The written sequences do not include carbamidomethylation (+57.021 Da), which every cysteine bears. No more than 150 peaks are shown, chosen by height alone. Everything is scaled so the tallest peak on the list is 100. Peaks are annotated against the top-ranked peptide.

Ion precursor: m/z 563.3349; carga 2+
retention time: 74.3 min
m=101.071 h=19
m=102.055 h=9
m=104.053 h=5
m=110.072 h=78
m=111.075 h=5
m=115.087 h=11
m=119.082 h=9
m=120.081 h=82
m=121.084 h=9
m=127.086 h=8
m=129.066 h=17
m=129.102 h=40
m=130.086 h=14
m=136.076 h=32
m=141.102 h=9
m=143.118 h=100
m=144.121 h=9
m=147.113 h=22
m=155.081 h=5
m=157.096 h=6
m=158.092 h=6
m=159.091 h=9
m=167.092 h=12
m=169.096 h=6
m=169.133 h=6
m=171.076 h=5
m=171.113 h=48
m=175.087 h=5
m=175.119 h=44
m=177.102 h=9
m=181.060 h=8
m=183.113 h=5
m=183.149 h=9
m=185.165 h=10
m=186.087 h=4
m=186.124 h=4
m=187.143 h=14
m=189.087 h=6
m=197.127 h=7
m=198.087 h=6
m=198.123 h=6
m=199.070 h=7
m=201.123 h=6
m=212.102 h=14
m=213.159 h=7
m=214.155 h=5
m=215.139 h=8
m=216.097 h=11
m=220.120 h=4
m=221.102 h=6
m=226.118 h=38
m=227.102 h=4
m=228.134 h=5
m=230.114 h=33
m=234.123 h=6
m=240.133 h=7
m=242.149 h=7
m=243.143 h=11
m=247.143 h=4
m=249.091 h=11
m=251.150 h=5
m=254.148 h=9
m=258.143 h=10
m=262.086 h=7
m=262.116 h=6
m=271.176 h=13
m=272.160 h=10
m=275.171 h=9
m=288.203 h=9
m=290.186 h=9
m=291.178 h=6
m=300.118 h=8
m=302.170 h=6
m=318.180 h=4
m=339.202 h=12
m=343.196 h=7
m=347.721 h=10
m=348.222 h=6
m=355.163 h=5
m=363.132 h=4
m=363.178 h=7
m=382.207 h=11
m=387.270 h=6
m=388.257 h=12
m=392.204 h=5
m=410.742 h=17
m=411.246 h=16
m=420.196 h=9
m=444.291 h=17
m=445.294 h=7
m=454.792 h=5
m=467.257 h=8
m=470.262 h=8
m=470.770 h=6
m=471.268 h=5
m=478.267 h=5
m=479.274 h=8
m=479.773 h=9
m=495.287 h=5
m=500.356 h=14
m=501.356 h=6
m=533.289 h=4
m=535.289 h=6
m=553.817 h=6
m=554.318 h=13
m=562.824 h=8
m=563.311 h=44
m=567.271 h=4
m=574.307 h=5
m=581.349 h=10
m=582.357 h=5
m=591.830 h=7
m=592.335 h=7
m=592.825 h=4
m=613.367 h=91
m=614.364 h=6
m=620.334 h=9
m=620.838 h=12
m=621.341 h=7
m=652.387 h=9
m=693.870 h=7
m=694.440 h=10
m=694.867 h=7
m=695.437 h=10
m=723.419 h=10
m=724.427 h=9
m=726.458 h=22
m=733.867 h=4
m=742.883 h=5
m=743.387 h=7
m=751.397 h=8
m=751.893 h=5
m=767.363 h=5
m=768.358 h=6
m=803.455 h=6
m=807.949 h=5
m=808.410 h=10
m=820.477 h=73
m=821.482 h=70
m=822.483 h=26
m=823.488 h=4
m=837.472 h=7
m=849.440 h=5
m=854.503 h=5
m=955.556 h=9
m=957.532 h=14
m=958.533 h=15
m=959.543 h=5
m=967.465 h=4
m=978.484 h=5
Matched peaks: 101.071 is Imm-Q, 129.102 is y1-H2O+, 130.086 is y1-NH3+, 143.118 is a2+, 144.121 is a2+ isotope, 147.113 is y1+, 171.113 is b2+, 254.148 is b3-H2O+, 258.143 is y2-NH3+, 272.160 is b3+, 275.171 is y2+, 339.202 is int QIP, 343.196 is int LTQ, 382.207 is b4-H2O+, 388.257 is y3+, 467.257 is int QIPQ, 495.287 is b5-H2O+, 613.367 is y5+, 726.458 is y6+, 854.503 is y7+, 955.556 is y8+
Peptide matches:
* GLTQIPQIQK (prob. 0.99)
Mods: none; Calculated monoisotopic mass: 1124.6554 Da; Mass error: -0.1 ppm; Explained intensity: 25%; Bonds covered: 7 of 9; Precursor neutral mass: 1124.655 Da; Specificity: one end was not made by the enzyme

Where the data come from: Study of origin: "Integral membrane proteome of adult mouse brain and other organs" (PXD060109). The sample material stems from Mus musculus. Recorded for this sample: genotype: wild type; material: intestine; extract: integral membrane fraction (carbonate-extracted); time: adult. For digestion, trypsin was used.